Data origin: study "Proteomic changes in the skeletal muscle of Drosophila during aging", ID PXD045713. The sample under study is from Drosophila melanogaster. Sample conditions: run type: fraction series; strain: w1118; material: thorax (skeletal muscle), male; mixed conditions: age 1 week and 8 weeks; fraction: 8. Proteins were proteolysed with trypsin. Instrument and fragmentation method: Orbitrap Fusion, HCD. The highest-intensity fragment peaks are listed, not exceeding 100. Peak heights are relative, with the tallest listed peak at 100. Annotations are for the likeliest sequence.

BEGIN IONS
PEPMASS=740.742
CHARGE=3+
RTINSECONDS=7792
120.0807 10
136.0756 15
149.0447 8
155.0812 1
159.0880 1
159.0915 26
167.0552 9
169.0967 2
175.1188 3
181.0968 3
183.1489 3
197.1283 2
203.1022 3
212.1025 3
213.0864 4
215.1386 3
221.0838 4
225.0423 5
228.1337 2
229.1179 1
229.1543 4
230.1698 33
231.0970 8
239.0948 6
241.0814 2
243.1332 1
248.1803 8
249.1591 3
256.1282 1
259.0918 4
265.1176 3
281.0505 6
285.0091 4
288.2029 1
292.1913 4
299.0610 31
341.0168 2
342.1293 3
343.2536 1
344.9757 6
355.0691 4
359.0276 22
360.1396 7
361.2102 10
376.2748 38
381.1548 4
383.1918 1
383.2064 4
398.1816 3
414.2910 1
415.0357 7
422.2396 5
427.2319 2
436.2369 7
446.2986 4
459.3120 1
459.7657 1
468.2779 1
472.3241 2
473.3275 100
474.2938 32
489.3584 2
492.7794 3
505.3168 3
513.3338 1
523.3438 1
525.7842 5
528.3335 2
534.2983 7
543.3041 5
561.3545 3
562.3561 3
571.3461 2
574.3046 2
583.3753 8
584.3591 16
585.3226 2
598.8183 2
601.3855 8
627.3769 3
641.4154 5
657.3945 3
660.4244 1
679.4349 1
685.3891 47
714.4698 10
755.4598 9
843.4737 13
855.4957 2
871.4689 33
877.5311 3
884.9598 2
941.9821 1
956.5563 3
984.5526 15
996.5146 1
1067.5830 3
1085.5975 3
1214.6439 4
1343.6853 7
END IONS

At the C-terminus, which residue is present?
It is lysine (K).

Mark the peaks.
136.0756 = immonium Y, 159.0915 = immonium W, 197.1283 = LT-H2O internal, 203.1022 = TE-CO internal, 212.1025 = PN internal, 213.0864 = TE-H2O internal, 215.1386 = LT internal, 230.1698 = tag ion, 231.0970 = TE internal, 241.0814 = EE-H2O internal, 259.0918 = EE internal, 342.1293 = TEE-H2O internal, 360.1396 = TEE internal, 361.2102 = b1, 376.2748 = y1, 398.1816 = PNW internal, 446.2986 = a2, 473.3275 = y2, 474.2938 = b2, 571.3461 = b3, 583.3753 = y3-H2O, 584.3591 = y3-NH3, 601.3855 = y3, 657.3945 = a4, 685.3891 = b4, 714.4698 = y4, 843.4737 = a5, 871.4689 = b5, 877.5311 = y5, 956.5563 = a6, 984.5526 = b6, 1067.5830 = b7-H2O, 1085.5975 = b7, 1214.6439 = b8, 1343.6853 = b9

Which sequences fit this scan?
- (tmt)-MLPNWLTEEYLQPK(tmt) (0.99)

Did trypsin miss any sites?
Missed sites: 0.